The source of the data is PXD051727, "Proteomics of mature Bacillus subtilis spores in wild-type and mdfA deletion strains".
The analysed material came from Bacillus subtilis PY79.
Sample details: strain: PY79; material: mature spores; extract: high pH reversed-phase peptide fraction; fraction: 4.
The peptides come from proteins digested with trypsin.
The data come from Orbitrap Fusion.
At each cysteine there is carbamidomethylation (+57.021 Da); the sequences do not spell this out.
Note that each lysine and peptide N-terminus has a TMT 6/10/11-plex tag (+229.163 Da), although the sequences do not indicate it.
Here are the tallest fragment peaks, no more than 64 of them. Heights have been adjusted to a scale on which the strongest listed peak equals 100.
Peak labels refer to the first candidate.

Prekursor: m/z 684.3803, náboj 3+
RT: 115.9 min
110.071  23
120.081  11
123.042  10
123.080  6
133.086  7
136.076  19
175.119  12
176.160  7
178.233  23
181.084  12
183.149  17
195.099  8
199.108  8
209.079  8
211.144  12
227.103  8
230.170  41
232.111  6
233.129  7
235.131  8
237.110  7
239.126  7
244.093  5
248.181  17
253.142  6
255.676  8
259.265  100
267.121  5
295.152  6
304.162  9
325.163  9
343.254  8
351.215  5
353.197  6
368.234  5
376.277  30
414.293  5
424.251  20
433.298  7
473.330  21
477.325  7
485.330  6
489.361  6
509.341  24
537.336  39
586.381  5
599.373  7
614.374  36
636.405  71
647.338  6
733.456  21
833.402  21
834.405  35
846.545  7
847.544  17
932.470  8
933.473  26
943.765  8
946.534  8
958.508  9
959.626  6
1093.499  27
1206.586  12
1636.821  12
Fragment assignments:
- 175.119: y1
- 304.162: y2
- 647.338: y5
- 833.402: y7
- 932.470: y8
- 424.251: b2
- 537.336: b3
- 636.405: b4
- 733.456: b5
- 846.545: b6
- 959.626: b7
- 509.341: a3
- 110.071: imm(H)
- 230.170: intact tag
First choice: HGIVPIICVGETLEER
Reliability: near certain, 99%
PTMs: only the fixed ones; Mass error: +5.2 ppm; Matched intensity: 32%; Cleavages seen: 11 of 15; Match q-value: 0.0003; Source protein: Triosephosphate isomerase (tpiA, P27876); Protein positions: 119-134; Precursor neutral mass: 2050.119 Da; Stretches of unproven order: H1-G2, G10-E11, T12-E14